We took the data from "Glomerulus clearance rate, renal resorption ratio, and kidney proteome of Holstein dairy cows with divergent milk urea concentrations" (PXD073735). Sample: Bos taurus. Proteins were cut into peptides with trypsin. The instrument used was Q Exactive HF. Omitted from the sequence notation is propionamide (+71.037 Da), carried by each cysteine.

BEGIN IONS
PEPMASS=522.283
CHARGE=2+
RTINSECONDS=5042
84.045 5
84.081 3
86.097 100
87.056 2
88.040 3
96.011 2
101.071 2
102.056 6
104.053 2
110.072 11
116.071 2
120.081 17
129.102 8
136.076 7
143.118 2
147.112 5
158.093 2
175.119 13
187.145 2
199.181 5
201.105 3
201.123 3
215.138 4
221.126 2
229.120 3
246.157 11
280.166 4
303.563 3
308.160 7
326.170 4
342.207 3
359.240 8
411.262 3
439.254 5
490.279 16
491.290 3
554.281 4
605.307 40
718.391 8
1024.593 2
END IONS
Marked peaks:
- y1, 175.119
- y2, 246.157
- y3, 359.240
- y4, 490.279
- y5, 605.307
- y6, 718.391
- b3, 326.170
- b4, 439.254
- b5, 554.281
- y1-NH3, 158.093
- b3-H2O, 308.160
- a1, 84.045
- a4, 411.262
- internal TL-CO, 187.145
- internal LD-CO, 201.123
- internal TL, 215.138
- internal LD, 229.120
- Imm-L/I, 86.097
- Imm-D, 88.040
- Imm-Q, 101.071
- Imm-M, 104.053
Leading candidate: [-17.0265]-QTLLDMIAR
Posterior probability: 0.99
Elemental formula: C45H78N12O14S
Matched intensity: 73%
Bonds covered: 6 of 8
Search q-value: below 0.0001
Protein match: Cullin-3 (CUL3, A0AAA9T669)
Organism: Bos taurus
Precursor neutral mass: 1042.551 Da